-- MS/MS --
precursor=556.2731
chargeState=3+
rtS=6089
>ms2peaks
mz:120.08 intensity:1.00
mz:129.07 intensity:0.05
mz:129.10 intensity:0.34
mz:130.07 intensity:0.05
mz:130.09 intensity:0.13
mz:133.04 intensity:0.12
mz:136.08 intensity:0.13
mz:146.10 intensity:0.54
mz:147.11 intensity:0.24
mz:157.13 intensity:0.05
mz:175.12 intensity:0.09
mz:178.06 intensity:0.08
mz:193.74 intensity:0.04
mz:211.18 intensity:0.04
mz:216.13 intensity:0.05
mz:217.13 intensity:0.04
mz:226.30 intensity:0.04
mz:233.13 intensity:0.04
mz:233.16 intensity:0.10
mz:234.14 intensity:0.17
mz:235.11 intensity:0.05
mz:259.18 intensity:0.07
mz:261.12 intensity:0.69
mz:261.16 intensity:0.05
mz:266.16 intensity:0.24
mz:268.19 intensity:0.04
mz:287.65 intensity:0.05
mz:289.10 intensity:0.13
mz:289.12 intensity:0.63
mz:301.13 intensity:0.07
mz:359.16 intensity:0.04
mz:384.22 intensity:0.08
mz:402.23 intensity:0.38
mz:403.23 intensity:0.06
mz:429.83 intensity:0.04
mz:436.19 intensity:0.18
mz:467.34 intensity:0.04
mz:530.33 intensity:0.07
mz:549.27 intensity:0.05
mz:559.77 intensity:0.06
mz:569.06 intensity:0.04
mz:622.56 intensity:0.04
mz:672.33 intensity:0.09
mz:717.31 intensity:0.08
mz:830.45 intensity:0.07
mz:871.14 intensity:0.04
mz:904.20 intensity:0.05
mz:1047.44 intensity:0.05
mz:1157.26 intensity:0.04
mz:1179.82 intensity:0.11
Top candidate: [Delta:H(2)C(2)]-FDFLC[Carbamidomethyl]QYHKPASK [85%]; or another sequence or form [15%]
Mods: an acetaldehyde adduct on the N-terminus and carbamidomethylation on C5
Share of listed intensity explained: 79%
Bonds covered: 8 of 12
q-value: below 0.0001
Ion assignments: imm(F) at 120.08, y1-H2O at 129.10, y1-NH3 at 130.09, imm(C(cam)) at 133.04, imm(Y) at 136.08, a1 at 146.10, y1 at 147.11, y2-H2O at 216.13, internal-FL-CO at 233.16, y2 at 234.14, a2 at 261.12, internal-FL at 261.16, internal-HK at 266.16, internal-C[Carbamidomethyl]Q at 289.10, b2 at 289.12, internal-YH at 301.13, y4-H2O at 384.22, y4 at 402.23, b3 at 436.19, y5 at 530.33, b4 at 549.27, y9^2 at 559.77, y7 at 830.45

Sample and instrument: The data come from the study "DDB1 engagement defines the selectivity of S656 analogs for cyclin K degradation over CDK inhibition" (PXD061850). The sample material stems from Homo sapiens. The study characterises S656, a molecular glue degrader that drives CRL4-dependent degradation of cyclin K, found in a phenotypic screen of primary acute myeloid leukemia specimens. Whole-proteome mass spectrometry compared OCI-AML5 cells treated for 5 hours with 8 µM S656 or DMSO vehicle in biological triplicate. Sample details: strain: OCI-AML5; material: cells. The peptides come from proteins digested with trypsin. Tandem mass spectra were obtained on Q Exactive HF by means of HCD fragmentation.